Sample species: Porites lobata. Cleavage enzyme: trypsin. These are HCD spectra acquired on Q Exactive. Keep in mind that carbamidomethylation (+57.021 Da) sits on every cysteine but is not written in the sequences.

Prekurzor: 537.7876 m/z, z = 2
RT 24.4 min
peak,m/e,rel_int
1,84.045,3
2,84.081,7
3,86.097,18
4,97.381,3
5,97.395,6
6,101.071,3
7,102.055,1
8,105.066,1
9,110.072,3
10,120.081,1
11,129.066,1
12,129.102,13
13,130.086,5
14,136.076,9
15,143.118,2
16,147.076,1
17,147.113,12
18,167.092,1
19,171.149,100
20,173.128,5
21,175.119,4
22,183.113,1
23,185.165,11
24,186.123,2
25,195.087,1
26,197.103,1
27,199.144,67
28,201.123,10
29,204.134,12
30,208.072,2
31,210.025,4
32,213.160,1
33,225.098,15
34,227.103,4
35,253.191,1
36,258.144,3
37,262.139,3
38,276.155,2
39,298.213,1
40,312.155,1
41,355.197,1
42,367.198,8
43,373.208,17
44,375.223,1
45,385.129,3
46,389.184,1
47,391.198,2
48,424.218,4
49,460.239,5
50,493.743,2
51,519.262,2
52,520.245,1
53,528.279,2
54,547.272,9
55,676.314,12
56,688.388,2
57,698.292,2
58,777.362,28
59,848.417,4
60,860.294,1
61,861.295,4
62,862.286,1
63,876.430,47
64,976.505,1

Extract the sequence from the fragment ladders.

The precursor's neutral mass is 1073.561 Da, given m/z 537.7876 and charge 2+.

y series read C-terminus first; origin at water plus a proton (19.018):
y1 147.113: +128.095 = K
y2 276.155: +129.042 = E
y3 373.208: +97.053 = P
y4 460.239: +87.031 = S
y5 547.272: +87.033 = S
y6 676.314: +129.042 = E
y7 777.362: +101.048 = T
y8 876.430: +99.068 = V
From the last y ion up to MH+: 198.14 = tentatively V + V

In the b series, reading runs from the N-terminus and begins at a proton (1.007):
b2 199.144: +198.137 = tentatively V + V
b3 298.213: +99.069 = V

Sequence with mass gaps: [gap 198.137]VTESSPEK.

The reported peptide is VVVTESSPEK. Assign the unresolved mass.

- VV: calculated 198.137, observed 198.137
Total: 1073.560 Da calculated, 1073.561 Da from the precursor.

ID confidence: 0.99
Labelled peaks: {"147.113": "y1", "276.155": "y2", "373.208": "y3", "460.239": "y4", "547.272": "y5", "676.314": "y6", "777.362": "y7", "389.184": "y7^2", "876.430": "y8", "199.144": "b2", "298.213": "b3", "129.102": "y1-H2O", "130.086": "y1-NH3", "258.144": "y2-H2O", "355.197": "y3-H2O", "171.149": "a2", "173.128": "int VT-CO", "183.113": "int VT-H2O", "201.123": "int VT", "227.103": "int PE", "84.045": "imm(E-H2O)", "84.081": "imm(K-NH3)", "102.055": "imm(E)"}
Likely also present: SHCIAEVEK (2+, m/z 536.76): b2 225.098, y3 375.223, b3 385.129, y6 688.388, b6 698.292, y7 848.417